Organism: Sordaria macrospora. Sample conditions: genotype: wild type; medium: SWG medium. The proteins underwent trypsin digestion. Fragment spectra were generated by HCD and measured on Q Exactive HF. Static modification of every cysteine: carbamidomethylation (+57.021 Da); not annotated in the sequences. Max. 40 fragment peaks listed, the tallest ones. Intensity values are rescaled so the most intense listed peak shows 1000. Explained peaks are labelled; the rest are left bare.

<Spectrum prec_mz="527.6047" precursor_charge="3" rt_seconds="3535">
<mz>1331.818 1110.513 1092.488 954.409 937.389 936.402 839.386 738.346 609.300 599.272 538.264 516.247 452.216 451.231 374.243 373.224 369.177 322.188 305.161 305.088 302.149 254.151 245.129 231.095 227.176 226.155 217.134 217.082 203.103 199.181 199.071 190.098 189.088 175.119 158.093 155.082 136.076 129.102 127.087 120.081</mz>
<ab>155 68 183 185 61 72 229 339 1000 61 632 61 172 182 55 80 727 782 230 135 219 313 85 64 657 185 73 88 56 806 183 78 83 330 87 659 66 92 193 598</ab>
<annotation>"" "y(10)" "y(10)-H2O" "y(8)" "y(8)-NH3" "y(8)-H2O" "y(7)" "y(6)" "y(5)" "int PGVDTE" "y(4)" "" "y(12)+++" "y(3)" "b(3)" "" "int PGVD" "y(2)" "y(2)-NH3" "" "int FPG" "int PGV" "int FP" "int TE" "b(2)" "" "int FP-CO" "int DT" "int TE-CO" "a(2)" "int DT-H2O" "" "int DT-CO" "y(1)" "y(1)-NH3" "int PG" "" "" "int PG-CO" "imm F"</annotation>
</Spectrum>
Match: ILFPGVDTEASEFR
Estimated confidence: secure
Modified residues: none; Error: +2.6 ppm; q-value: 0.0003; Protein match: N-acetyltransferase domain-containing protein (SMACR_08145, A0A8S8ZEU4); Taxon: Sordaria macrospora; Residues whose order the peaks leave open: G5-V6